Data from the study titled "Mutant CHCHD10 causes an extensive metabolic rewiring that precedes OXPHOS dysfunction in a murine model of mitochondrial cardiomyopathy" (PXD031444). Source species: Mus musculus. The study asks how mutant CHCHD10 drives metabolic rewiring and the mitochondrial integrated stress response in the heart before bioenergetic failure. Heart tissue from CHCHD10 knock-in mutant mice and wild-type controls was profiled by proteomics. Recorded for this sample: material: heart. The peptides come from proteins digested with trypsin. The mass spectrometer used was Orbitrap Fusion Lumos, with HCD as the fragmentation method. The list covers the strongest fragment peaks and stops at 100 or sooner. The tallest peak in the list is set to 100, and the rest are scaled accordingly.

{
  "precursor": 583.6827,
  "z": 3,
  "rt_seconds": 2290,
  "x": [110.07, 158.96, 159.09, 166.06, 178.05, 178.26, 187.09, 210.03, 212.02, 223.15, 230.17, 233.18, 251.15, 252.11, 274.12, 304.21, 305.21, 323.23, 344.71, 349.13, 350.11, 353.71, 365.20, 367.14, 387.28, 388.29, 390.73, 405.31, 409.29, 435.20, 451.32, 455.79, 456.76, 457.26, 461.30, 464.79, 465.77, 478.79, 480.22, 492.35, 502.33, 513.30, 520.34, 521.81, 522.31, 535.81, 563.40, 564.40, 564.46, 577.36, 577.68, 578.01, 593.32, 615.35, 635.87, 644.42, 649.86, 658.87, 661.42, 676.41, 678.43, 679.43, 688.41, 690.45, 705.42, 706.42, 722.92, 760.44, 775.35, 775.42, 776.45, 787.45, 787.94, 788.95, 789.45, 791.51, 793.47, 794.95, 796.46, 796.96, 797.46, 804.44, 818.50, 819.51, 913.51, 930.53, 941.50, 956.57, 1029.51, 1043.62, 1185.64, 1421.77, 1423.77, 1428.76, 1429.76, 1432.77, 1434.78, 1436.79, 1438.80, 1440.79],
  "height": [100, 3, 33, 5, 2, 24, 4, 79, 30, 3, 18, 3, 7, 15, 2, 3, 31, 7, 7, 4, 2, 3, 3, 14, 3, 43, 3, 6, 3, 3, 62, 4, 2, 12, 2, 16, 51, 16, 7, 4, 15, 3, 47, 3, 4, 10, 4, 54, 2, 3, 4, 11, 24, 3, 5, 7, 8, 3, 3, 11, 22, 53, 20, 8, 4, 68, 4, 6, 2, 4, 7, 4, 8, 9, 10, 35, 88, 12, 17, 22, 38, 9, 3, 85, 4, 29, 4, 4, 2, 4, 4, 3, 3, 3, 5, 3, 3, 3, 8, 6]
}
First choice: K(+304.21)SWLHNDLK(+304.21)
Confidence: moderate, 80%
Close rivals: (+304.21)-KSWLHNDLK(+304.21) (very low, 15%)
Protein match: NADH-ubiquinone oxidoreductase 75 kDa subunit, mitochondrial (Ndufs1, Q91VD9)
Protein positions: 420-428
Ions assigned (first sequence): 110.07 (immonium H), 159.09 (immonium W), 223.15 (int. LH-CO), 251.15 (int. LH), 252.11 (int. HN), 274.12 (int. SW), 305.21 (whole tag), 344.71 (b3-H2O^2), 353.71 (b3^2), 365.20 (int. LHN), 367.14 (int. HND), 405.31 (a1), 451.32 (y1), 456.76 (y5-H2O^2), 457.26 (y5-NH3^2), 465.77 (y5^2), 478.79 (b5^2), 480.22 (int. LHND), 492.35 (a2), 502.33 (b2-H2O), 520.34 (b2), 522.31 (y6^2), 535.81 (b6^2), 564.40 (y2), 577.68 (parent-H2O^3), 578.01 (parent-NH3^3), 593.32 (b7^2), 615.35 (y7^2), 649.86 (b8^2), 658.87 (y8^2), 661.42 (y3-H2O), 678.43 (a3), 679.43 (y3), 688.41 (b3-H2O), 706.42 (b3), 776.45 (y4-NH3), 791.51 (a4), 793.47 (y4), 819.51 (b4), 913.51 (y5-NH3), 930.53 (y5), 956.57 (b5), 1043.62 (y6), 1185.64 (b7)